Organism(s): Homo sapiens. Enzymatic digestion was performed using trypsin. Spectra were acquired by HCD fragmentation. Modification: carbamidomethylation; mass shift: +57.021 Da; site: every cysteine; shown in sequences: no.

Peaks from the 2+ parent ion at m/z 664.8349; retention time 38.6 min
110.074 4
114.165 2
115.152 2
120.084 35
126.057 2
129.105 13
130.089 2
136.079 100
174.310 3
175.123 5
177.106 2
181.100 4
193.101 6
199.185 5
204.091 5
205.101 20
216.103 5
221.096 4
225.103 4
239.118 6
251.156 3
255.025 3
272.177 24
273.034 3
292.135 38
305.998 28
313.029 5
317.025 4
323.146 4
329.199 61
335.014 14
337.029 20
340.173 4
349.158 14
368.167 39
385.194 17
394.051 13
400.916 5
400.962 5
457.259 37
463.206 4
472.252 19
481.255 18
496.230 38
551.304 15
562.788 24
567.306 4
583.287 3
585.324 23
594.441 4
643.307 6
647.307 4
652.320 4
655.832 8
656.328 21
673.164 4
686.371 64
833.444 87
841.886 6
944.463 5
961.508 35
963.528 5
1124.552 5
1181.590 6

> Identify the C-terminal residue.
Arginine, R.

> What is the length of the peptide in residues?
It has 11 residues.

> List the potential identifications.
FGYQFTKQGPR
Reliability: 0.95

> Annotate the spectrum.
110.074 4 ?
114.165 2 ?
115.152 2 ?
120.084 35 imm(F)
126.057 2 ?
129.105 13 ?
130.089 2 ?
136.079 100 imm(Y)
174.310 3 ?
175.123 5 y1
177.106 2 a2
181.100 4 ?
193.101 6 internal GY-CO
199.185 5 ?
204.091 5 ?
205.101 20 b2
216.103 5 ?
221.096 4 internal GY
225.103 4 ?
239.118 6 ?
251.156 3 ?
255.025 3 ?
272.177 24 y2
273.034 3 ?
292.135 38 internal YQ
305.998 28 ?
313.029 5 ?
317.025 4 ?
323.146 4 ?
329.199 61 y3
335.014 14 ?
337.029 20 ?
340.173 4 a3
349.158 14 internal GYQ
368.167 39 b3
385.194 17 ?
394.051 13 ?
400.916 5 ?
400.962 5 ?
457.259 37 y4
463.206 4 ?
472.252 19 ?
481.255 18 ?
496.230 38 b4
551.304 15 ?
562.788 24 ?
567.306 4 ?
583.287 3 ?
585.324 23 ?
594.441 4 ?
643.307 6 b5
647.307 4 ?
652.320 4 ?
655.832 8 p-H2O++
656.328 21 p-NH3++
673.164 4 ?
686.371 64 ?
833.444 87 ?
841.886 6 ?
944.463 5 ?
961.508 35 ?
963.528 5 ?
1124.552 5 ?
1181.590 6 ?

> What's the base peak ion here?
That's imm(Y) at m/z 136.079, in other words the immonium ion of tyrosine.

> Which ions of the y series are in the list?
y1, y2, y3 and y4.